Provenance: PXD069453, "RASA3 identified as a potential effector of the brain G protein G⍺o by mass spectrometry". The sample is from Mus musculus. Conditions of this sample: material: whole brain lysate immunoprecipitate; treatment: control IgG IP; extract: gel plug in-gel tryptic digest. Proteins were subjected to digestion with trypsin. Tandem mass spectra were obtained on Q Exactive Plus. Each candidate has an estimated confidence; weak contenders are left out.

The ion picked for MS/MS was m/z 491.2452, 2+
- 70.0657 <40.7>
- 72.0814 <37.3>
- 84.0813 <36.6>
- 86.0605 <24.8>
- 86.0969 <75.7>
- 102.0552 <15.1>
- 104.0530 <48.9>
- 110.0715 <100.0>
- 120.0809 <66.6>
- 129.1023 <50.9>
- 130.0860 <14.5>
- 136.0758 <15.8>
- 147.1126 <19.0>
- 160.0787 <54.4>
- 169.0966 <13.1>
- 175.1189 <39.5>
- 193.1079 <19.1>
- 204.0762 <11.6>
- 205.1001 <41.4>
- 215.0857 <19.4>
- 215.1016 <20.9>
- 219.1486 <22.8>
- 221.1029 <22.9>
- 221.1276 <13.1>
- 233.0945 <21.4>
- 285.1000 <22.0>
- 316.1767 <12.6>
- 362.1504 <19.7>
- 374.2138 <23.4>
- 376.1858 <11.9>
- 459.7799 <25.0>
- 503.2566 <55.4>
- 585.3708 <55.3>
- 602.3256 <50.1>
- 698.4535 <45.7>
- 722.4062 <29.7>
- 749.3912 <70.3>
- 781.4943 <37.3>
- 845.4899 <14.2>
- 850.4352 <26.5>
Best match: MTFVEAQR (almost certain, 99%)
Chemical formula: C42H68N12O13S
Precursor mass error: +0.9 ppm
Intensity explained: 41%
Cleavages seen: 6 of 7
Ion assignments: imm V 72.0814; imm E 102.0552; imm M 104.0530; imm F 120.0809; y1 175.1189; a2 205.1001; b2-H2O 215.0857; b2 233.0945; b3-H2O 362.1504; y3 374.2138; int FVE 376.1858; y4 503.2566; y5 602.3256; y6 749.3912; y7 850.4352